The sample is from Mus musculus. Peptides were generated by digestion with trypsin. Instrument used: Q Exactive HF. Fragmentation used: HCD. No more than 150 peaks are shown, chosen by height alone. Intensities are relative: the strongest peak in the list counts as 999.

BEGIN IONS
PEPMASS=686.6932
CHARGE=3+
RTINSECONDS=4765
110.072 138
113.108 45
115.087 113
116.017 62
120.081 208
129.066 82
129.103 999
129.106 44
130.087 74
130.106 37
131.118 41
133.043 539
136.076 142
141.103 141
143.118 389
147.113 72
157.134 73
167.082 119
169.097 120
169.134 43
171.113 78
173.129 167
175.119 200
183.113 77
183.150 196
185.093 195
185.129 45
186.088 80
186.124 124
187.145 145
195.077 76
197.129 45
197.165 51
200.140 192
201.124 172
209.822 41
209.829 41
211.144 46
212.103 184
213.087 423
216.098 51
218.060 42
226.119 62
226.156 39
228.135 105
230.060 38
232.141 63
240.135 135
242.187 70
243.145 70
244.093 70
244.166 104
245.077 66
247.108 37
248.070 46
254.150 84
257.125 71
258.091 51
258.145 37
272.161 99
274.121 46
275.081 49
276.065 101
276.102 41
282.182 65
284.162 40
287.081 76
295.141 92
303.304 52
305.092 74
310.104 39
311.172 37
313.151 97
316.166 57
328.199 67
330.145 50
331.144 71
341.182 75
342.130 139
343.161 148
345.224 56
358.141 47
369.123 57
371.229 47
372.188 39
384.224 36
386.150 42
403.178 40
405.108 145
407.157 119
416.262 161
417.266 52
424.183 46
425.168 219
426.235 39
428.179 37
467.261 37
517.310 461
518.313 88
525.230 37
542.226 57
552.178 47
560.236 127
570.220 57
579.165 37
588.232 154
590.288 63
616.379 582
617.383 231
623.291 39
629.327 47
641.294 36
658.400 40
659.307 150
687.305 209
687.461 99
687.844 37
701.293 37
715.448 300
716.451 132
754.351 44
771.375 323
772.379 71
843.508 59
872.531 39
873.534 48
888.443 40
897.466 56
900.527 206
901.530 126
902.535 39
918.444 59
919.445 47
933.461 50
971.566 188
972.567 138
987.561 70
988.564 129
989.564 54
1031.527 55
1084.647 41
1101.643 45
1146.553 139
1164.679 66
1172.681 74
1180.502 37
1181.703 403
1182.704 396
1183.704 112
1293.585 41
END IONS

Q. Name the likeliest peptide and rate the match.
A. GLC(+57.02)GSC(+57.02)NKPIAGQVVTALGR
Probability: 99%

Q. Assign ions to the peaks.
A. C(cam) immonium = 133.043, a2 = 143.118, b2 = 171.113, y1 = 175.119, y2 = 232.141, internal-VTA-H2O = 254.150, internal-AGQ = 257.125, internal-VTA = 272.161, internal-PIA = 282.182, internal-C(+57.02)GS-H2O = 287.081, internal-C(+57.02)GS = 305.092, y3-NH3 = 328.199, b3 = 331.144, y3 = 345.224, internal-VVTA = 371.229, internal-GQVV = 384.224, internal-C(+57.02)NK = 403.178, y4 = 416.262, y4 isotope = 417.266, internal-PIAGQ = 467.261, y5 = 517.310, y5 isotope = 518.313, y6 = 616.379, y6 isotope = 617.383, y7 = 715.448, y7 isotope = 716.451, b15++ = 771.375, y8 = 843.508, y9 = 900.527, y9 isotope = 901.530, y9 2nd isotope = 902.535, y10 = 971.566, y10 isotope = 972.567, y11 = 1084.647, y12-NH3 = 1164.679, y12 = 1181.703, y12 isotope = 1182.704, y12 2nd isotope = 1183.704